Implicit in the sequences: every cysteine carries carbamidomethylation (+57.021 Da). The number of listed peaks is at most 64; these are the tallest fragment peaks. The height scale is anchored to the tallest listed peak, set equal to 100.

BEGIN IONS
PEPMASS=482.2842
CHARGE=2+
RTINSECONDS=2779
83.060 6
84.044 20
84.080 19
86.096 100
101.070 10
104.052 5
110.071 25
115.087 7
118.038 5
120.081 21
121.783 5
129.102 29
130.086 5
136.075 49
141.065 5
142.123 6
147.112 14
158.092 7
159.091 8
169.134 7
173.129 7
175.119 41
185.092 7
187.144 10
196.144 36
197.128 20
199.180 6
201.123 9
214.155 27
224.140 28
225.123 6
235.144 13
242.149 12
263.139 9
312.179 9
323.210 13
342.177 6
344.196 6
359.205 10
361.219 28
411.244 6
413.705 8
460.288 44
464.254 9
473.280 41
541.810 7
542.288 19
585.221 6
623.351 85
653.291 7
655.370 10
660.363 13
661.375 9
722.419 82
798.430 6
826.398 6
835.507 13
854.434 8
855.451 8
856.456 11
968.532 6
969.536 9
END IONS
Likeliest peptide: QLVYVSVR
Confidence: 99%
Explained intensity: 60%
Backbone bonds with an ion: 6 of 7
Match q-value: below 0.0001
Protein match: Uncharacterized protein (TGME49_240510, S8GFU2)
Residues: 563-570
Neutral mass: 962.554 Da
Residues whose order the peaks leave open: S6-V7
Fragment assignments: 84.044 = Imm-Q-NH3 | 86.096 = Imm-L/I | 101.070 = a1 | 136.075 = Imm-Y | 158.092 = y1-NH3 | 175.119 = y1 | 214.155 = a2 | 224.140 = b2-H2O | 225.123 = b2-NH3 | 235.144 = internal VY-CO | 242.149 = b2 | 263.139 = internal VY | 312.179 = y5²⁺ | 323.210 = b3-H2O | 344.196 = y3-NH3 | 361.219 = y3 | 460.288 = y4 | 473.280 = parent-H2O²⁺ | 623.351 = y5 | 722.419 = y6 | 835.507 = y7

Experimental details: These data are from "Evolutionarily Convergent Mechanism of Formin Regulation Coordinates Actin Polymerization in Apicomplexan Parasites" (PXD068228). Origin (species): Toxoplasma gondii ME49. The sample: strain: ME49; extract: in-gel tryptic digest. The sample was digested using trypsin. Instrument for these spectra: Orbitrap Eclipse.